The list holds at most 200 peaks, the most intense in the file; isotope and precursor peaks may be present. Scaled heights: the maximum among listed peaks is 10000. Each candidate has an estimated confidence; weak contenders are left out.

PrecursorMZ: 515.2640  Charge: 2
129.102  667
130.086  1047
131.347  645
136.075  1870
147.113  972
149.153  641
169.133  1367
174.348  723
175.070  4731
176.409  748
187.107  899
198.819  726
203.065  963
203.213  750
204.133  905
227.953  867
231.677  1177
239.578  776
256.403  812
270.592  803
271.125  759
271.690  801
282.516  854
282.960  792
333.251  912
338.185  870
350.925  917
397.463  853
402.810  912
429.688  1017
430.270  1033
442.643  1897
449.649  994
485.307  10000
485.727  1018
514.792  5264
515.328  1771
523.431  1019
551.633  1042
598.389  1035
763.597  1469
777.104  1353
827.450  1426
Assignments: 129.102 = y1-H2O, 130.086 = y1-NH3, 147.113 = y1, 175.070 = a2, 203.065 = b2, 485.307 = y4, 598.389 = y5, 827.450 = y7
Proposed peptides:
1. DSDNLPLQK: 98%
Modified residues: none
Molecular formula: C43H72N12O17
Precursor mass error: -0.4 ppm
Explained intensity: 35%
Backbone bonds with an ion: 4 of 8
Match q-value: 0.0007
Order not fixed by the main ion series: D1-S2, D3-N4, P6-Q8

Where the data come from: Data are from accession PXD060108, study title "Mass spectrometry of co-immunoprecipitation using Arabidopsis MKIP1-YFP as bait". Sample origin: Arabidopsis thaliana. Sample details: strain: Col-0; extract: anti-YFP co-immunoprecipitate. Proteins were cut into peptides with trypsin. Tandem mass spectra were obtained on Q Exactive. Fragments with a clear isotope pattern were recalculated as singly charged ions.